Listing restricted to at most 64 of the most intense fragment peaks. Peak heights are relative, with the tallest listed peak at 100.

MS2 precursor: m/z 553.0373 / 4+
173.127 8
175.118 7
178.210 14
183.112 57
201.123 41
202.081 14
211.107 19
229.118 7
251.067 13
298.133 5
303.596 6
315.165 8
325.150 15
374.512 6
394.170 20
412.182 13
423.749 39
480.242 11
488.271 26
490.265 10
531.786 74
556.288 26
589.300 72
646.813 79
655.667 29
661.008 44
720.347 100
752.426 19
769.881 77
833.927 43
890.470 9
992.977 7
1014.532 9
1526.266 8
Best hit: EVNSIKVFDDSEGRPVYVR
Chance of being right: 99%
Mass error: +1.2 ppm; From protein: DNA topoisomerase 1 (topA, A0R5D9); Observed mass: 2208.120 Da; Order taken from the database: E1-V2, N3-S4, G13-V18
Peak assignments: 720.35 y12^2 | 646.81 y11^2 | 769.88 y13^2 | 531.79 y9^2 | 589.30 y10^2 | 661.01 y17^3 | 833.93 y14^2 | 201.12 a2 | 423.75 y7^2 | 488.27 y8^2 | 556.29 y14^3 | 211.11 b2-18 | 752.43 b7-18 | 325.15 b3-18 | 202.08 internal NS | 412.18 b4-18 | 490.27 internal KVFD | 890.47 y15^2 | 315.17 a3 | 175.12 y1 | 229.12 b2

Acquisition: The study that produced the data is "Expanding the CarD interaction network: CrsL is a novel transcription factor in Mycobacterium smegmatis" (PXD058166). The sample material stems from Mycolicibacterium smegmatis. Conditions of this sample: material: cells; genotype: wild type (untagged); time: exponential phase (6 h); medium: Middlebrook 7H9 with 0.2% glycerol and 0.05% Tween 80; extract: anti-FLAG immunoprecipitation eluate. The sample was digested using trypsin. The instrument was Orbitrap Fusion Lumos, and the fragmentation method was HCD.